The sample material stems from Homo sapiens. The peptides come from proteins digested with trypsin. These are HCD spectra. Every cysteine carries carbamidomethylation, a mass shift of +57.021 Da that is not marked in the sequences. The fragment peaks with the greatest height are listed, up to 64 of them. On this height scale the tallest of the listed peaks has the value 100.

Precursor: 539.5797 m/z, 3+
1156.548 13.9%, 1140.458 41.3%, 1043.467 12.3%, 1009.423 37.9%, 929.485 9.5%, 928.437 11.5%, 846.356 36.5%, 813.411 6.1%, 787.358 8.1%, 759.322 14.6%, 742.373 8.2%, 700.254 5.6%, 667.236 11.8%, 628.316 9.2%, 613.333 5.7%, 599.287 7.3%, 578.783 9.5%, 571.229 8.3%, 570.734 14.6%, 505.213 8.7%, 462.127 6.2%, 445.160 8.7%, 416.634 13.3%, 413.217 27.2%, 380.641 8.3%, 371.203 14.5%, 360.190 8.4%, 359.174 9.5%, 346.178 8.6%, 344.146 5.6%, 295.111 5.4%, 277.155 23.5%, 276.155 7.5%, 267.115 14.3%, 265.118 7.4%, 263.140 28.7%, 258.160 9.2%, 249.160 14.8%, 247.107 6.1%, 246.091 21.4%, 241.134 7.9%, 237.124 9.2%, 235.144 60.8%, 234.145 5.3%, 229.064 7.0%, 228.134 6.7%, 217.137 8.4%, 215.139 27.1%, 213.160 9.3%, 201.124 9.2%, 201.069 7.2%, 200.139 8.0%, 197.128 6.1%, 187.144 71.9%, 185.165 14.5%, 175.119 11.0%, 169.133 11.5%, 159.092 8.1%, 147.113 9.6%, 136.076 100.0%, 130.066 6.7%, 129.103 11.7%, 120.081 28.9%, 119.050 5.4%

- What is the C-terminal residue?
  It is lysine (K).

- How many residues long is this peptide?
  It contains 12 residues.

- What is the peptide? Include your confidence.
  VYTIMYSCWHEK
Confidence: 99%
Other contenders: none in contention

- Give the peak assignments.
  136.076: immonium Y; 187.144: int(TI-CO); 235.144: a2; 1140.458: y8; 1009.423: y7; 846.356: y6; 263.140: b2; 413.217: y3; 215.139: int(TI); 570.734: y8^2; 759.322: y5; 267.115: int(MY-CO); 129.103: y1-H2O; 147.113: y1; 237.124: int(YT-CO); 505.213: y7^2; 346.178: b3-H2O; 159.092: immonium W; 276.155: y2; 265.118: int(YT); 599.287: y4; 130.066: y2-NH3^2; 197.128: int(TI-H2O); 247.107: int(YT-H2O); 295.111: int(MY)
Probable co-eluting peptide: MNLVLDDAEEIHSK/3 at m/z 538.60, with 234.145: y2; 246.091: b2; 359.174: b3; 371.203: y3; 613.333: y5; 742.373: y6; 813.411: y7; 928.437: y8; 1043.467: y9; 1156.548: y10